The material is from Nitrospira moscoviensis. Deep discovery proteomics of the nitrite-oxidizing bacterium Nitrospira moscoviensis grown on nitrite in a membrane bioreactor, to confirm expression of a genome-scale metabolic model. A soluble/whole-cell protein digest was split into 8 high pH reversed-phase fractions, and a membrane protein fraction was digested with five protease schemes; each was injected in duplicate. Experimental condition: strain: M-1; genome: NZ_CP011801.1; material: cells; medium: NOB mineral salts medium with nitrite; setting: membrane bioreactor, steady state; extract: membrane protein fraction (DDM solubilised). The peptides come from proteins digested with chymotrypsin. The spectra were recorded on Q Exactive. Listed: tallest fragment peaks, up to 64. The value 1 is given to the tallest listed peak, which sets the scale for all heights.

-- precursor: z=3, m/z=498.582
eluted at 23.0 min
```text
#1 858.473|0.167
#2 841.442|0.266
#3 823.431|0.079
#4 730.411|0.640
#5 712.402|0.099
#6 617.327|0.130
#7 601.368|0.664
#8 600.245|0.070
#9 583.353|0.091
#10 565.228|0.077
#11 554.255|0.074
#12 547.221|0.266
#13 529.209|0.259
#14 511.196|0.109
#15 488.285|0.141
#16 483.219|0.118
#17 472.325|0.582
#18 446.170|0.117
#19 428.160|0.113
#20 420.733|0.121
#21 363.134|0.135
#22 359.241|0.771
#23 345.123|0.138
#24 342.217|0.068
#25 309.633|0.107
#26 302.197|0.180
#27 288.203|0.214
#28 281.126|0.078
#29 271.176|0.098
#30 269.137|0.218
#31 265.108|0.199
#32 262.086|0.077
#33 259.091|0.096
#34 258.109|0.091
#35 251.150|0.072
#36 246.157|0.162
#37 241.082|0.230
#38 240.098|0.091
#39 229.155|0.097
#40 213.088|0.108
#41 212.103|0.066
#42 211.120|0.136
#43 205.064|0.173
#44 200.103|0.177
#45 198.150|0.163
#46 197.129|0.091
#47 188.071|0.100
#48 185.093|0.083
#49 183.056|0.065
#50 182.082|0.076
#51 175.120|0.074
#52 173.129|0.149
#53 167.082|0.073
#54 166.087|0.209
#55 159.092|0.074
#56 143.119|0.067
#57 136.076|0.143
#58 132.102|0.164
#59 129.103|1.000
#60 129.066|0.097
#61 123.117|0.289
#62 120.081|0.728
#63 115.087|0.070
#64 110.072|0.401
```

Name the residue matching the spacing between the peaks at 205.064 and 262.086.
Subtraction gives 57.022, which matches the residue mass of glycine (G) (57.021).

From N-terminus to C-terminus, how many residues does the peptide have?
Peptide length = 14 residues.

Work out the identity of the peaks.
132.102  y1
288.203  y2
359.241  y3
472.325  y4
601.368  y5
730.411  y6
858.473  y7
205.064  b2
262.086  b3
363.134  b4
565.228  b6
271.176  y2-NH3
342.217  y3-NH3
583.353  y5-H2O
712.402  y6-H2O
841.442  y7-NH3
420.733  y7-H2O²⁺
345.123  b4-H2O
446.170  b5-H2O
547.221  b6-H2O
200.103  internal AQ
240.098  internal QE-H2O
241.082  internal EE-H2O
258.109  internal QE
259.091  internal EE

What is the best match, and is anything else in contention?
M[Oxidation]GGTTTAQEEIARL
Estimated probability: 99%